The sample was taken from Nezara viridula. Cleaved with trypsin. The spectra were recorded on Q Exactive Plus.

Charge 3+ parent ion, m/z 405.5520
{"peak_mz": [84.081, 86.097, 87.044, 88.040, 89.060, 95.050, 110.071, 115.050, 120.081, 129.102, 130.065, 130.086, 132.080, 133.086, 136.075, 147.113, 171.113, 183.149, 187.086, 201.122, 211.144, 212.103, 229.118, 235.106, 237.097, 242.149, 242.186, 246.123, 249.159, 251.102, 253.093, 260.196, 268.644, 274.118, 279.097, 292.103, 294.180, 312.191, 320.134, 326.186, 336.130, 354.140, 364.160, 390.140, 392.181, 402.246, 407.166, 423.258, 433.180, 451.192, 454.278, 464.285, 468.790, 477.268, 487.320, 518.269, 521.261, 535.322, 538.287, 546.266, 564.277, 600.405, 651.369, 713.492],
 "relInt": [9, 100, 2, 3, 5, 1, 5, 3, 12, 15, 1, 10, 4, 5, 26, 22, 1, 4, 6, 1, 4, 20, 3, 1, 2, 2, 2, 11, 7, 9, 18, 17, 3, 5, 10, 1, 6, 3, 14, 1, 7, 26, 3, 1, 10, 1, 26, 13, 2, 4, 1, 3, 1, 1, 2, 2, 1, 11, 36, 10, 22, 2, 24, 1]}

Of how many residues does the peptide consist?
10 residues long.

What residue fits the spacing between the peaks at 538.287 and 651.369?
The two peaks differ by 113.082; this matches leucine or isoleucine (L/I), residue mass 113.084.

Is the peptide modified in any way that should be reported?
Negative.

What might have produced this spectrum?
DHTPLLDYLK (0.99)

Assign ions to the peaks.
84.081 (immonium K-NH3), 86.097 (immonium L/I), 88.040 (a1), 110.071 (immonium H), 129.102 (y1-H2O), 130.086 (y1-NH3), 136.075 (immonium Y), 147.113 (y1), 183.149 (internal-PL-CO), 201.122 (internal-LD-CO), 211.144 (internal-PL), 229.118 (internal-LD), 242.186 (y2-H2O), 251.102 (internal-DY-CO), 253.093 (b2), 260.196 (y2), 279.097 (internal-DY), 294.180 (internal-TPL-H2O), 312.191 (internal-TPL), 326.186 (y5^2), 336.130 (b3-H2O), 354.140 (b3), 392.181 (internal-LDY), 423.258 (y3), 433.180 (b4-H2O), 451.192 (b4), 521.261 (y4-NH3), 538.287 (y4), 546.266 (b5-H2O), 564.277 (b5), 651.369 (y5)

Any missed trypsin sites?
Zero missed sites.

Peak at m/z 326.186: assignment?
The peak at m/z 326.186 belongs to y5^2, i.e. the last 5 residues (LDYLK), charge 2+.

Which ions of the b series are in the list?
b2, b3, b4 and b5.

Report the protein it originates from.
Lipase maturation factor (NEZAVI_LOCUS13914, A0A9P0HPM0), residues 578 to 587.